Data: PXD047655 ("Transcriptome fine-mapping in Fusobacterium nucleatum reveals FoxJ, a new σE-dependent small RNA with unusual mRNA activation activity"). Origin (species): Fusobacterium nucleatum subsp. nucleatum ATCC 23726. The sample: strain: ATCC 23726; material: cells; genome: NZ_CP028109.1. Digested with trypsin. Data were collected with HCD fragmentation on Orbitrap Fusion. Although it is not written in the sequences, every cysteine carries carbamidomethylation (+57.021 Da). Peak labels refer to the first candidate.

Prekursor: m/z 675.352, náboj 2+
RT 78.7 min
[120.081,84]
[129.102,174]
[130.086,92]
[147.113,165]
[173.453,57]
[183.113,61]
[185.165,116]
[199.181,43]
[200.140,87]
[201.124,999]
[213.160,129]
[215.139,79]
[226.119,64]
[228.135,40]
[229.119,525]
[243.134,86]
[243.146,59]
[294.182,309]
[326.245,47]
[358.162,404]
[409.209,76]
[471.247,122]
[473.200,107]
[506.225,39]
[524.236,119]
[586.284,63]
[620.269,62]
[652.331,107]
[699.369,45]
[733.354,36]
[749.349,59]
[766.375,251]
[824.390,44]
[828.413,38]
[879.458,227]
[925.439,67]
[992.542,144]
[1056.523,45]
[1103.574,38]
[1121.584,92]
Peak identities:
y1 +K	147.113
y2 +F	294.182
y3 +D	409.209
y4 +D	524.236
y5 +K	652.331
y6 +N	766.375
y7 +I	879.458
y8 +L	992.542
y9 +E	1121.584
b2 +DL	229.119
b3 +E	358.162
b4 +L	471.247
b9	1056.523
y1-H2O	129.102
y1-NH3	130.086
y4-H2O	506.225
y6-NH3	749.349
y9-H2O	1103.574
a2	201.124
internal IN-CO	200.140
internal LE-CO	215.139
internal IN	228.135
internal LE	243.134
internal NK	243.146
internal NKDD	473.200
imm(F)	120.081
Possible sequences:
1. DLELINKDDFK: high
Calculated monoisotopic mass: 1348.6874 Da; Intensity explained: 84%; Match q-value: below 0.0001; Protein match: Aspartate--tRNA ligase (aspS, Q8RGJ4); Protein's organism: Fusobacterium nucleatum; Observed mass: 1348.689 Da; Residues whose order the peaks leave open: D1-L2